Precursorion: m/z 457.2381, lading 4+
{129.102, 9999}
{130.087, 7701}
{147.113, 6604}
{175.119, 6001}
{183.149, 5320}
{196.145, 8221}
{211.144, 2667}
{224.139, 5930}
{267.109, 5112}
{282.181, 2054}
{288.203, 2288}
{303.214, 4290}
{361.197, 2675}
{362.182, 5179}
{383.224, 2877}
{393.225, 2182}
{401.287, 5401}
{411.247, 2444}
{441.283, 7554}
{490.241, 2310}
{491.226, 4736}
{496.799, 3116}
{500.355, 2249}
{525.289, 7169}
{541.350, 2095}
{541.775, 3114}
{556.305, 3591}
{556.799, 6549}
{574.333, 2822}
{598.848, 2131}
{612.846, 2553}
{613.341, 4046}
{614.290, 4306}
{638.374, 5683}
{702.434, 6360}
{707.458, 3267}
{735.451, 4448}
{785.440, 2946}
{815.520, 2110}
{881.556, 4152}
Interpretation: AGDKQNLQDAFLNHVR [0.90]
Chemical formula: C78H124N26O25
Share of listed intensity explained: 19%
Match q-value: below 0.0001
Protein match: RNA-binding protein Hfq (hfq, A1B9J4)
Position in protein: 2-17
Order not shown by the fragments: A1-N6, L7-A10, H14-V15
Ions assigned:
525.289: y4
175.119: y1
638.374: y5
614.290: b6
541.775: y9-NH3²⁺
785.440: y6
411.247: y3
393.225: y6²⁺

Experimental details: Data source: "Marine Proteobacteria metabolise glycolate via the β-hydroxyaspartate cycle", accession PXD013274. The sample material stems from Paracoccus denitrificans PD1222. Sample conditions: strain: PD1222; material: cells; time: mid-exponential phase; extract: SDS lysate, tryptic peptides (SP3). Proteins were digested with trypsin. Instrument of acquisition: Q Exactive.